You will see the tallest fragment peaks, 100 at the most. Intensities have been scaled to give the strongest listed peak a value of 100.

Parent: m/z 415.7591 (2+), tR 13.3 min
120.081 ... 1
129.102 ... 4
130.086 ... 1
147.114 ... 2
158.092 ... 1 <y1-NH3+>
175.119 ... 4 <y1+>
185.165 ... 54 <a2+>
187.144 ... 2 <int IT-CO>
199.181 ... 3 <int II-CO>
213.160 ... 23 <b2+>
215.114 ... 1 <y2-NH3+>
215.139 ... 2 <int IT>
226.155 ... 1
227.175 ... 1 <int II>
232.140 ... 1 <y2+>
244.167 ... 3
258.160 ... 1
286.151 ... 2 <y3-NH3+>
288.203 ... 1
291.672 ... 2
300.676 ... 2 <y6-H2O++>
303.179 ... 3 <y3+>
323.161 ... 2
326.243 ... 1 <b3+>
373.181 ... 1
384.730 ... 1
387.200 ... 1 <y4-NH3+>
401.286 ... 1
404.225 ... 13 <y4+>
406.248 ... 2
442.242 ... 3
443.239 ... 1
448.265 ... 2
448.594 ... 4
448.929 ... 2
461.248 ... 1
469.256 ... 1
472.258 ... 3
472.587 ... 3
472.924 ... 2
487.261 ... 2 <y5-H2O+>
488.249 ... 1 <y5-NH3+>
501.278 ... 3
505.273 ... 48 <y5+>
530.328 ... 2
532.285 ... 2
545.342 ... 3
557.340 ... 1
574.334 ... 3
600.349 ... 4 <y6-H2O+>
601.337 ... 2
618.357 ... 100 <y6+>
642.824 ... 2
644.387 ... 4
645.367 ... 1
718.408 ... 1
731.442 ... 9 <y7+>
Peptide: VIITTAGR
Certainty: 0.99
Could also be: none found
Modifications: none | Error: +1.8 ppm | Share of listed intensity explained: 79% | Backbone bonds with an ion: 7 of 7 | Protein: DNA-directed RNA polymerase subunit beta' (rpoC, B2UQY1) | Species: Akkermansia muciniphila | Observed mass: 829.504 Da
Probable co-eluting peptide: RTDKVNELLR [z=3] - y2+ 288.203, b3+ 373.181, y3+ 401.286, b4+ 501.278, y4+ 530.328

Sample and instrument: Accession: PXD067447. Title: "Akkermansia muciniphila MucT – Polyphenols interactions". Source species: Akkermansia muciniphila ATCC BAA-835. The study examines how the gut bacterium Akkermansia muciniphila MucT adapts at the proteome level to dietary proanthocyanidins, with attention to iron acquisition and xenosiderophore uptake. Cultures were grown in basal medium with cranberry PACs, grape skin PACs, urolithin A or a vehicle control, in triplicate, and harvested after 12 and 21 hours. Sample conditions: strain: MucT (ATCC BAA-835); material: cells; medium: basal medium; treatment: vehicle control; time: 12 h. The peptides come from proteins digested with trypsin. Fragment spectra were generated by HCD and measured on Orbitrap Exploris 480.